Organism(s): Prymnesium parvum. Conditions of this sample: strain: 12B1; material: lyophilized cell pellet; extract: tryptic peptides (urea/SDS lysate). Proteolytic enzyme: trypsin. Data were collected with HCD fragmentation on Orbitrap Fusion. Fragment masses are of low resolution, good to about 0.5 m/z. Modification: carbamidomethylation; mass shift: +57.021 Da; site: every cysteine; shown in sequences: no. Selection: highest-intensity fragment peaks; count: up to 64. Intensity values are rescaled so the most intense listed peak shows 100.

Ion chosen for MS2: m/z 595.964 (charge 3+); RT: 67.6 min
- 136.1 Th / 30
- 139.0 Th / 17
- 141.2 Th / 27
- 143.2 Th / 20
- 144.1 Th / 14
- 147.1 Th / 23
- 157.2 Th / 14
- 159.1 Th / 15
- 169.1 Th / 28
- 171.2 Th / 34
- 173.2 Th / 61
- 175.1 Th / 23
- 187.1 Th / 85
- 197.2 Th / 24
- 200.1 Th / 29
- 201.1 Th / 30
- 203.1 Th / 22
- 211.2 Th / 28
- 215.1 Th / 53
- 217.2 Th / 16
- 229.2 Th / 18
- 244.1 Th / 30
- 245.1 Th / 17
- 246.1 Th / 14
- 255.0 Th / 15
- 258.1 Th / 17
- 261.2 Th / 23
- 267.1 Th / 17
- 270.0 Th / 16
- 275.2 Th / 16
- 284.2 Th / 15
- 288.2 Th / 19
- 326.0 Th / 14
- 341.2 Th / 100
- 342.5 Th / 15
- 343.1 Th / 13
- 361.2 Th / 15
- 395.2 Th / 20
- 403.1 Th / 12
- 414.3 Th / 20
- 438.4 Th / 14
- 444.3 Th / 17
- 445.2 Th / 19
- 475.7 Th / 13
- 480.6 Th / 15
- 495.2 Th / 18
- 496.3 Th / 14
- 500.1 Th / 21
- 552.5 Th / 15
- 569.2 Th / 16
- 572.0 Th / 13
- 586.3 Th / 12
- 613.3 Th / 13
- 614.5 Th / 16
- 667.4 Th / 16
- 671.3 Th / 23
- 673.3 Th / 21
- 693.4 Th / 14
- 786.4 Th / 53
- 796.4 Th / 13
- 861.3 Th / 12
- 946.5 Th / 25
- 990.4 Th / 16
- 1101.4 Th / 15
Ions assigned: y1+ = 147.1, y2+ = 244.1, y3+ = 341.2, y3++ = 171.2, y6+ = 671.3, y7+ = 786.4, y10+ = 1101.4, b2+ = 215.1, b4+ = 414.3, b9++ = 444.3, b7-H2O+ = 667.4, a2+ = 187.1, a3+ = 258.1, a6+ = 586.3
Leading candidate: TIAQVTADSIDESNPPK 99%
Molecular formula: C75H124N20O30 | Calculated mass: 1784.8792 Da | Bond coverage: 9 of 16 | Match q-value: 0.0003 | Protein: Phosphofructokinase domain-containing protein (AB1Y20_004730, A0AB34IYD4) | Protein's organism: Prymnesium parvum | Observed mass: 1784.870 Da